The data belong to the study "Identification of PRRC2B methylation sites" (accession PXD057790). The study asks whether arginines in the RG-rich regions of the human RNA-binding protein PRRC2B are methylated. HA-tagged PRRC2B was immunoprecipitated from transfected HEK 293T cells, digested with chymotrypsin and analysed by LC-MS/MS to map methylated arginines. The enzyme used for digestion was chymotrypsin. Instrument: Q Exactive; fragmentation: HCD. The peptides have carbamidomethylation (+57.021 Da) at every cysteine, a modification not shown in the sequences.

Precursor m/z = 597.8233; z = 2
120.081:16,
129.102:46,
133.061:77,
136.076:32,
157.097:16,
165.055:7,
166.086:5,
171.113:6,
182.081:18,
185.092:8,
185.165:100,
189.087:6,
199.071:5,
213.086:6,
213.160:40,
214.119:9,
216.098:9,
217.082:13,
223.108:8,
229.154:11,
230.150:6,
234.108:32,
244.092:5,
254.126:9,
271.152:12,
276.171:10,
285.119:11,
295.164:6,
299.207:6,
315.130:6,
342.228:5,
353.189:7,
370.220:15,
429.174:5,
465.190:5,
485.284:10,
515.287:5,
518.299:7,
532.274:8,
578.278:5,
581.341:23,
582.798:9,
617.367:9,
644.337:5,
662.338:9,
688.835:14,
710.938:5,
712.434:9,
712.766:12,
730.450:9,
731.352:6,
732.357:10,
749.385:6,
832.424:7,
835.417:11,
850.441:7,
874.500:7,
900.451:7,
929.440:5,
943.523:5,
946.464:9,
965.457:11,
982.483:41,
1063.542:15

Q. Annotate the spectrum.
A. 120.081 -> Imm-F; 133.061 -> y1+; 171.113 -> int. LG; 185.165 -> a2+; 189.087 -> int. ST; 213.160 -> b2+; 216.098 -> y2-H2O+; 217.082 -> y2-NH3+; 234.108 -> y2+; 276.171 -> int. FK; 465.190 -> y5+; 518.299 -> int. IFKE; 578.278 -> y6+; 617.367 -> b5+; 712.434 -> b6-H2O+; 730.450 -> b6+; 835.417 -> y8+; 874.500 -> b8+; 943.523 -> b9-H2O+; 965.457 -> y9-NH3+; 982.483 -> y9+

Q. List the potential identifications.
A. VIFKELGSSTN (confident)

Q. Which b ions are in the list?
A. b2, b5, b6 and b8.